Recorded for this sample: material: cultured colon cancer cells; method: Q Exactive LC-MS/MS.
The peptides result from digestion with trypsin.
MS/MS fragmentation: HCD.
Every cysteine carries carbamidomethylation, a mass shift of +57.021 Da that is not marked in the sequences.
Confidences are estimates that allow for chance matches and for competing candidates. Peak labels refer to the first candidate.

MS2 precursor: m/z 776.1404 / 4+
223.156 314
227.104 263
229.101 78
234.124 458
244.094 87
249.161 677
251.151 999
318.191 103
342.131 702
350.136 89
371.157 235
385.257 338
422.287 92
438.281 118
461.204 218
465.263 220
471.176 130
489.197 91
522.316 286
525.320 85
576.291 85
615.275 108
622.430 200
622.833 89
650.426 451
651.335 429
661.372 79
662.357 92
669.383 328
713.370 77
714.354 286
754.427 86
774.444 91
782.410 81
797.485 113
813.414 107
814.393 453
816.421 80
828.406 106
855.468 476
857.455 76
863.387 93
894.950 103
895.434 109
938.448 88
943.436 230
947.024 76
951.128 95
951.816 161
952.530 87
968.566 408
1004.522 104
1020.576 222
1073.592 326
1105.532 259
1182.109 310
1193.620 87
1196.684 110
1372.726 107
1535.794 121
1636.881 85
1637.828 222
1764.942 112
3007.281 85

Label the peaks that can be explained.
385.257 [y3 +PIR], 522.316 [y4 +H], 669.383 [y5 +F], 797.485 [y6 +K], 1073.592 [y8 +FE], 1372.726 [y11 +GEI], 1535.794 [y12 +Y], 1764.942 [y14 +KT], 947.024 [y15++ +K], 1004.522 [y16++ +D], 1182.109 [y19++ +PEE], 951.128 [y23+++], 251.151 [b2 +LH], 223.156 [a2], 342.131 [internal-PED], 350.136 [internal-YGE], 471.176 [internal-PEED], 489.197 [internal-PEDF]

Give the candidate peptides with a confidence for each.
LHPEDFPEEDKKTYGEIFEKFHPIR
How sure: almost certain, 99%